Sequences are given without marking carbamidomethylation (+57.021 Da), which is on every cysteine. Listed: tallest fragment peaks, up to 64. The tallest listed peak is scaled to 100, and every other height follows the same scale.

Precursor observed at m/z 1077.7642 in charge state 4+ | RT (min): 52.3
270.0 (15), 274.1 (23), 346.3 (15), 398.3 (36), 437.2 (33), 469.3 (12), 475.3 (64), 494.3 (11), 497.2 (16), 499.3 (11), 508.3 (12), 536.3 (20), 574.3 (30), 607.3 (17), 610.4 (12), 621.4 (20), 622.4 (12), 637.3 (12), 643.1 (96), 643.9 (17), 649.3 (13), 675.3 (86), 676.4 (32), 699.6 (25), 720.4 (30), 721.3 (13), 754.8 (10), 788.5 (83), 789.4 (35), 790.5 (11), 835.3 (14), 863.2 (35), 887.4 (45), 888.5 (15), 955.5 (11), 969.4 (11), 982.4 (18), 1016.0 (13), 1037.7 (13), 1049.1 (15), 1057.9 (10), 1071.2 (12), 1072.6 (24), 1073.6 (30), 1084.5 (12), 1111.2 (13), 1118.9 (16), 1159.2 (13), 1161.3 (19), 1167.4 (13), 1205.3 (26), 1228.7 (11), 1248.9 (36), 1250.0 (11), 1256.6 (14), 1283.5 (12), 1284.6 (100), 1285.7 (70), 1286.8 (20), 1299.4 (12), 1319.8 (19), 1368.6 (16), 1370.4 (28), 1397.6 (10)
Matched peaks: 475.3 y4; 574.3 y5; 675.3 y6; 788.5 y7; 887.4 y8; 1072.6 y10; 1284.6 y12; 643.1 y12^2; 1397.6 y13; 1161.3 y21^2; 274.1 b2; 437.2 b3; 536.3 b4; 607.3 b5; 720.4 b6; 835.3 b7; 982.4 b8; 1368.6 b11; 508.3 a4 or y9^2; 1073.6 parent-H2O^4; 676.4 y6 iso1; 721.3 b6 iso1; 789.4 y7 iso1; 888.5 y8 iso1; 1285.7 y12 iso1
Plausible peptides: {"LCYVALDFEQEMATAASSSSLEKSYELPDGQVITVGNER": 0.99}
Formula: C185H291N47O67S2; Error: +0.6 ppm; Matched intensity: 60%; Backbone bonds with an ion: 17 of 38; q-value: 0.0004; Measured neutral mass: 4307.028 Da; Stretches of unproven order: L1-C2, E9-E11, M12-S18, S19-E26, P28-D29, G30-Q31, G36-R39

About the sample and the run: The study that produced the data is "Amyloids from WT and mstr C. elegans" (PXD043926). The sample comes from Caenorhabditis elegans. Experimental condition: strain: N2; genotype: wild type; material: whole worms; time: young adult; extract: amyloid enrichment (water-recovered, NaCl-precipitated insoluble fraction). The peptides come from proteins digested with trypsin. The mass spectrometer used was Orbitrap Fusion Lumos, with HCD as the fragmentation method. Fragments were measured at unit resolution, so match them within 0.5 m/z.